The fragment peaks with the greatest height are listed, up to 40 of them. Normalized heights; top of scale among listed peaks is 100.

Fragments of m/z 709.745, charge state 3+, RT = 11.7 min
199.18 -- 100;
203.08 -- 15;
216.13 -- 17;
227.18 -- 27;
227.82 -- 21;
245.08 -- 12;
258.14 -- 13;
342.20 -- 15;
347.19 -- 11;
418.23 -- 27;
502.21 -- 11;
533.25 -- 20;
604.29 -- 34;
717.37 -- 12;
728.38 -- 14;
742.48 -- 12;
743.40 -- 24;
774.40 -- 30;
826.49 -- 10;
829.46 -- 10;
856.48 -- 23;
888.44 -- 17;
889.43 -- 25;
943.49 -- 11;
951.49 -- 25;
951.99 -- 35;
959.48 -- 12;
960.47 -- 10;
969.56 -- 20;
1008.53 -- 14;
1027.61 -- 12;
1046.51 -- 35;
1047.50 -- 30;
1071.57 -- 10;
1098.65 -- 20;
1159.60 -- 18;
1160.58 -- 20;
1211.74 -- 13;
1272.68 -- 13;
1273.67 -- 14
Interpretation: SKM[+15.9949]IAGVNVLADAVKVTLGPK (good)
Molecular formula: C94H167N25O28S
Calculated monoisotopic mass: 2126.2133 Da
Cleavages seen: 6 of 20
Annotation: 216.13 b2, 742.48 y7, 826.49 y17++, 1027.61 y10, 1098.65 y11, 1211.74 y12

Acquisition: For digestion, trypsin was used. The mass spectrometer used for acquisition was Orbitrap Exploris 240.